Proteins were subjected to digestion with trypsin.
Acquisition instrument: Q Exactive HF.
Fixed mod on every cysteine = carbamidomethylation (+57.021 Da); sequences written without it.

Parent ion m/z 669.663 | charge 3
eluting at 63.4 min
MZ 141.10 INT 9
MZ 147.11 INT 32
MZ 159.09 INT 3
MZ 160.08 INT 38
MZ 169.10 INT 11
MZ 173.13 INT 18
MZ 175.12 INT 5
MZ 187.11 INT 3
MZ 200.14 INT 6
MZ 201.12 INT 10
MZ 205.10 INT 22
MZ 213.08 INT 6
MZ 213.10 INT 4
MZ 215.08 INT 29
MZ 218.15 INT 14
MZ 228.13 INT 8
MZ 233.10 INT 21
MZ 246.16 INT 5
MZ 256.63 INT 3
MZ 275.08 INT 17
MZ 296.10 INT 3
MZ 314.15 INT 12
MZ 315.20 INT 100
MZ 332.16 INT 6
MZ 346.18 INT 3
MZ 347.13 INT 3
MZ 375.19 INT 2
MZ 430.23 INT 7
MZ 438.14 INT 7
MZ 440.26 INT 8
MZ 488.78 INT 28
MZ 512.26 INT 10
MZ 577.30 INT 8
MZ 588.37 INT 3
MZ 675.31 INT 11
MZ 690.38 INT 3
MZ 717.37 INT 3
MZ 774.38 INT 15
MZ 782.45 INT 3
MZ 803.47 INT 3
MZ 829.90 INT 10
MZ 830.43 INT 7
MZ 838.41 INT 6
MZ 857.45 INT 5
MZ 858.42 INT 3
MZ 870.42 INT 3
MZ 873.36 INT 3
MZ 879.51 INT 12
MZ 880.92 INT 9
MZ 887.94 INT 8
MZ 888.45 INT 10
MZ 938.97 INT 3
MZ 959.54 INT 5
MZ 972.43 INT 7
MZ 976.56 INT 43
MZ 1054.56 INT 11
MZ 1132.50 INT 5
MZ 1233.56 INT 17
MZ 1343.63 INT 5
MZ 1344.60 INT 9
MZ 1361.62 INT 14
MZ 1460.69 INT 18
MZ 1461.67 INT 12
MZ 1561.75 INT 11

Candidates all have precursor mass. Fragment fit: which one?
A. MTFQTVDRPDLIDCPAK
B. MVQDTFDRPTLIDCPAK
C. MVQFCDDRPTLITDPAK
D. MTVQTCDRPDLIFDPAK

Best fit: D
For the b and y ions, the match counts are 5 for A, 3 for B, 4 for C and 12 for D.

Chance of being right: 0.99
Matched peaks: y3 (315.20), y1 (147.11), b2-H2O (215.08), a2 (205.10), b2 (233.10), y13++ (774.38), y2 (218.15), b3-H2O (314.15), internal PA (169.10), y2-NH3 (201.12), y14-NH3++ (829.90), internal PA-CO (141.10), y15++ (887.94), y5 (577.30), internal VQ (228.13), y4 (430.23), y14++ (838.41), y2-H2O (200.14), b3 (332.16), y7 (803.47), y6 (690.38)